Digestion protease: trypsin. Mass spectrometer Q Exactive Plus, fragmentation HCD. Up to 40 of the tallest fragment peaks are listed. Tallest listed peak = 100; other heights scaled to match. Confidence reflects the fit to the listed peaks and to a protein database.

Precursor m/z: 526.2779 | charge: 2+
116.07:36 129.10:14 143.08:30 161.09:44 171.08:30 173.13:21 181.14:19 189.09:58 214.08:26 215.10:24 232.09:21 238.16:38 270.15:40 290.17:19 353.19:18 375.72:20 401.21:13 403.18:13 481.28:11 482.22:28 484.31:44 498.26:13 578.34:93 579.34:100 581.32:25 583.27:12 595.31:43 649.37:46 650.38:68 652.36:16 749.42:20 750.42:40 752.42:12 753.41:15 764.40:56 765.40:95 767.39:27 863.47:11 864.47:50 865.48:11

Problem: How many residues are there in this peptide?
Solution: 11 residues.

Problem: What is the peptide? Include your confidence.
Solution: STVDAPTAAGR[Label:13C(6)]
Est. probability: 99%

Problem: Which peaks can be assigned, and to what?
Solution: 161.09: a2, 171.08: b2-18, 181.14: y1, 189.09: b2, 238.16: y2, 270.15: b3-18, 403.18: b4, 481.28: y5, 578.34: y6, 649.37: y7, 764.40: y8, 863.47: y9

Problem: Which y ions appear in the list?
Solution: y1, y2, y5, y6, y7, y8 and y9.